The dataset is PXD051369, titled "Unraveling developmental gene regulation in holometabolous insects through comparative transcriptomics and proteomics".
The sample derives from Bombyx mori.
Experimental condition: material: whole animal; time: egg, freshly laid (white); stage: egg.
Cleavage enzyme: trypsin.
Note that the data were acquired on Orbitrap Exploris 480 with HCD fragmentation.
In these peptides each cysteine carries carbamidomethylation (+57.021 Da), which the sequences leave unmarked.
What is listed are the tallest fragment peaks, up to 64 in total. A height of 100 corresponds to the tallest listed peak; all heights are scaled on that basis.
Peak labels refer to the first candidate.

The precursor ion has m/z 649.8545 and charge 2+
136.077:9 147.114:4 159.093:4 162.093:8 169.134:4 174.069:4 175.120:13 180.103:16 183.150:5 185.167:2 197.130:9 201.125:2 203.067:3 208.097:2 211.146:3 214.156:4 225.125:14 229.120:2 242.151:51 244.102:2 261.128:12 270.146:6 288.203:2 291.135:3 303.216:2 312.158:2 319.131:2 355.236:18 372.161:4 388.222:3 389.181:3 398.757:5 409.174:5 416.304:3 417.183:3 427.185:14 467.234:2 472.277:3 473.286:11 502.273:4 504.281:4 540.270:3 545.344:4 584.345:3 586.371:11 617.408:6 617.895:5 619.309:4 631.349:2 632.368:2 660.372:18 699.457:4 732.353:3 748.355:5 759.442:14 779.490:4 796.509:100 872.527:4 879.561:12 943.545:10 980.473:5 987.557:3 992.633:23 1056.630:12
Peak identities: [(147.114, "y1"), (197.130, "a2"), (208.097, "b2-NH3"), (225.125, "b2"), (303.216, "y2"), (312.158, "b3"), (409.174, "b4-H2O"), (416.304, "y3"), (427.185, "b4"), (540.270, "b5"), (545.344, "y4"), (660.372, "y5"), (759.442, "y6"), (872.527, "y7"), (987.557, "y8")]
Candidate sequences: {"[Gln->pyro-Glu]-QLSDLVDEIRK": "99%"}
Monoisotopic mass: 1297.6878 Da | Mass error: +5.1 ppm | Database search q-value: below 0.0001 | Observed mass: 1297.694 Da
Likely interfering peptide: LQLM[Oxidation]PILGQLR, charge 2, m/z 649.39; its peaks: y1 175.120, b2 242.151, y2 288.203, b3 355.236, y4 473.286, b4 502.273, y5 586.371, y6 699.457, y7 796.509, y8 943.545, y9 1056.630